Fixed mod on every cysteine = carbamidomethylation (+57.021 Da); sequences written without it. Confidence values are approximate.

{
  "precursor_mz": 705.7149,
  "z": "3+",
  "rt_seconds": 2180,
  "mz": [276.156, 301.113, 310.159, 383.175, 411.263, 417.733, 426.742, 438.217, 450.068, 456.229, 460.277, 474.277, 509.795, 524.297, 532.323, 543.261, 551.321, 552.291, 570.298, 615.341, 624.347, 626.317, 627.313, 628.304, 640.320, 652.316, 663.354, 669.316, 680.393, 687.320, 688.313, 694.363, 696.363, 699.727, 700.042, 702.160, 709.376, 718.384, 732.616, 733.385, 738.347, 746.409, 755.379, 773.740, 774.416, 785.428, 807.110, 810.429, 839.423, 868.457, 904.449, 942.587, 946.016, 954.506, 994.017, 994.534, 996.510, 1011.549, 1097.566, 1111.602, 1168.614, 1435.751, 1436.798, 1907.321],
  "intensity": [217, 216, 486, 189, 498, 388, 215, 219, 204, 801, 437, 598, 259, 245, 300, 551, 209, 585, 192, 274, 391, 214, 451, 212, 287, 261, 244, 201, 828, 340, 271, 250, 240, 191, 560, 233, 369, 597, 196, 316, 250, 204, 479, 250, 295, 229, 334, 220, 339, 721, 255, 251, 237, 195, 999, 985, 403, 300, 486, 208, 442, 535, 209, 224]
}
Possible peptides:
1. KPGFIHPGLATQLQGFFEK 50%
2. KPGFLHPGLATQLQGFFEK 50%
Mass alone cannot separate the I and L versions.
Observed mass: 2114.123 Da
Annotation (best match): 276.156: y_2 | 417.733: b_8++ | 474.277: b_9++ | 509.795: b_10++ | 551.321: b_11-H2O++ | 552.291: y_4-H2O | 570.298: y_4 | 615.341: b_12-H2O++ | 624.347: b_12++ | 627.313: y_5 | 663.354: b_6-NH3 | 680.393: b_6 | 699.727: prec-H2O+++ | 700.042: prec-NH3+++ | 709.376: y_13-H2O++ | 718.384: y_13++ | 738.347: y_6-NH3 | 755.379: y_6 | 868.457: y_7 | 994.017: y_18++ | 996.510: y_8 | 1097.566: y_9 | 1168.614: y_10 | 1435.751: y_13

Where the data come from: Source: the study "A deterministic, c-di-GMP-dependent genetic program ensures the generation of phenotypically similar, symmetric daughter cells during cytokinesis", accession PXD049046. Sample source (organism): Myxococcus xanthus. Experimental condition: material: cells; treatment: biotin 100 µM and cephalexin 35 µg/ml; time: 4 h; medium: 1% CTT liquid medium; extract: streptavidin enrichment of biotinylated proteins, on-bead tryptic digest. Digested with trypsin. Spectra were acquired by HCD fragmentation; the instrument was Orbitrap Exploris 480.